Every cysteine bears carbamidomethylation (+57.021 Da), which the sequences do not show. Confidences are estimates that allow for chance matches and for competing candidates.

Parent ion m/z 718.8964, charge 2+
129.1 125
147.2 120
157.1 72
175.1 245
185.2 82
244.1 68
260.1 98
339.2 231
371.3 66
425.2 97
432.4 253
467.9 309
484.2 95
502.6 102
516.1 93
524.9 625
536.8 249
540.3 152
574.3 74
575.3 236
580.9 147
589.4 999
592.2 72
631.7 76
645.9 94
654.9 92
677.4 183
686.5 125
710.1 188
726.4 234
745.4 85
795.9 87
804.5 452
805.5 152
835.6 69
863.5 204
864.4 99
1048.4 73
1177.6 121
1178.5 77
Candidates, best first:
1. VIRDIEHANELK (prob. 99%)
Mods: none
Calculated mass: 1435.7783 Da
Mass error: -0.1 ppm
Share of listed intensity explained: 57%
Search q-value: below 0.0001
Protein match: Large ribosomal subunit protein bL9 (rplI, A0R7F6)
Species: Mycolicibacterium smegmatis
Measured neutral mass: 1435.778 Da
Order taken from the database: V1-D4, I5-E6
Labelled peaks: [(129.1, "y1-H2O"), (147.2, "y1"), (185.2, "a2"), (260.1, "y2"), (371.3, "y3-H2O"), (432.4, "b7(2+)"), (467.9, "b8(2+)"), (484.2, "b4"), (524.9, "b9(2+)"), (574.3, "y5"), (589.4, "b10(2+)"), (645.9, "b11(2+)"), (710.1, "parent-H2O(2+)"), (726.4, "b6"), (835.6, "a7"), (863.5, "b7"), (864.4, "b7+i"), (1048.4, "b9"), (1177.6, "b10"), (1178.5, "b10+i")]

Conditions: The analysed material came from Mycolicibacterium smegmatis. Cleavage enzyme: trypsin. Mass spectrometer used: Orbitrap Fusion. MS2 resolution: low (0.5 m/z tolerance).